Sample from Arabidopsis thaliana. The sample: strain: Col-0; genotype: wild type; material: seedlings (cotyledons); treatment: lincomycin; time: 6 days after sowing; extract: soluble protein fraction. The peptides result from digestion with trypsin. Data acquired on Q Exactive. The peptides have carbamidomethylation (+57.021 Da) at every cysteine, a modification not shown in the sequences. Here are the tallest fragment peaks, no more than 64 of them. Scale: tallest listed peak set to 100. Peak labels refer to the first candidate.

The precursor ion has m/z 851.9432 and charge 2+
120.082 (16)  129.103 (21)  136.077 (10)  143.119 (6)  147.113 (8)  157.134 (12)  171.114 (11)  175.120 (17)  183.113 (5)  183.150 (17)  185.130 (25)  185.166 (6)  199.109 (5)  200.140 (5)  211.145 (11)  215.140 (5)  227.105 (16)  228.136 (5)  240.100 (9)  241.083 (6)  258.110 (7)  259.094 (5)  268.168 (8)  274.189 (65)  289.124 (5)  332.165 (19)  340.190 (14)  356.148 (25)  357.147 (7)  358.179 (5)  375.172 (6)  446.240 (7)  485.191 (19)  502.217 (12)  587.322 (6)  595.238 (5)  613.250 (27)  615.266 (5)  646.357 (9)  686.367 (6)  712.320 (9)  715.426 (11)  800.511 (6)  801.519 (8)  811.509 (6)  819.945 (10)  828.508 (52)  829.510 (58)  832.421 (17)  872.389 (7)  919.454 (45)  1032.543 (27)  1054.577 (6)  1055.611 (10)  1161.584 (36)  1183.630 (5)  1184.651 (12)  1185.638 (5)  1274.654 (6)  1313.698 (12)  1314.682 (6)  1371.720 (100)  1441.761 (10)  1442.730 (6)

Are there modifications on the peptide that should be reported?
Yes, this peptide carries oxidation on M3.

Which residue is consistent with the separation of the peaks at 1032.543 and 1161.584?
The gap amounts to 129.041; the matching residue is glutamate (E) at residue mass 129.043.

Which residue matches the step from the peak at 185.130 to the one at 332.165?
The two peaks differ by 147.035; this matches methionine (M) with oxidation, residue mass 147.035.

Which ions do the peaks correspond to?
y1: 175.120
y2: 274.189
y4: 446.240
y6: 646.357
y8: 832.421
y9: 919.454
y10: 1032.543
y11: 1161.584
y13: 1371.720
y13^2+: 686.367
b2: 185.130
b3: 332.165
b13: 1314.682
b3-CH4SO: 268.168
a2: 157.134
p-CH4SO^2+: 819.945
internal-PI-CO: 183.150
internal-PI: 211.145
internal-PIE: 340.190
internal-LM(ox)P: 358.179

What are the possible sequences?
ALM(ox)PIEISGETVGDVR
Estimated confidence: near certain

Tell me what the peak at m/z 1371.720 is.
The ion y13 accounts for m/z 1371.720: the last 13 residues (PIEISGETVGDVR), charge 1+.

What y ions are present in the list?
y1, y2, y4, y6, y8, y9, y10, y11 and y13.

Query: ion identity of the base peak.
The peak at m/z 1371.720 is y13: the last 13 residues (PIEISGETVGDVR), charge 1+.

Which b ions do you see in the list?
b2, b3 and b13.